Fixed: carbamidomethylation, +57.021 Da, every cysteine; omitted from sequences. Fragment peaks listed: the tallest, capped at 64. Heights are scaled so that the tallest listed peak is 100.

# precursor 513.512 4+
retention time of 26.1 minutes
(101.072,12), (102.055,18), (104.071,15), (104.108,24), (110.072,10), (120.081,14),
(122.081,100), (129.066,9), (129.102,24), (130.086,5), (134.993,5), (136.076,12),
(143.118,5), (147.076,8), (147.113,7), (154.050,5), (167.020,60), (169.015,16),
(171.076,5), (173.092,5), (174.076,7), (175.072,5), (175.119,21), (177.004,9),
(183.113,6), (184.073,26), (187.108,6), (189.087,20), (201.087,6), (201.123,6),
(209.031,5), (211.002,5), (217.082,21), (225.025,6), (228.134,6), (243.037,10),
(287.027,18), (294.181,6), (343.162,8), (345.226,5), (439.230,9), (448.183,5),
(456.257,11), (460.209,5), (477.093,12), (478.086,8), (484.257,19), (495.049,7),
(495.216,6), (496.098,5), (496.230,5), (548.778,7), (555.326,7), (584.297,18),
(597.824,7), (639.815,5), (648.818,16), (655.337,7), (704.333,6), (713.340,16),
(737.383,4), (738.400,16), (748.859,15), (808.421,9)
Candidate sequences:
1. KAQQVAEEAEHRAEVAER: 0.90
Modified residues: none
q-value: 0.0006
Observed mass: 2050.019 Da
Annotated peaks: y1+ 175.119, y8++ 484.257, y9++ 548.778, y10++ 584.297, y11++ 648.818, y12++ 713.340, y13++ 748.859, b4+ 456.257, b5+ 555.326, y11-H2O++ 639.815, y12-H2O++ 704.333, b2-NH3+ 183.113, b4-NH3+ 439.230, immonium Q 101.072, immonium E 102.055, immonium H 110.072

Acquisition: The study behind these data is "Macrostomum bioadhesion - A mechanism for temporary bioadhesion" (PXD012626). Sample source (organism): Macrostomum lignano. Sample details: strain: DV1. Enzyme used for proteolysis: trypsin. Run on Q Exactive, fragmented with HCD.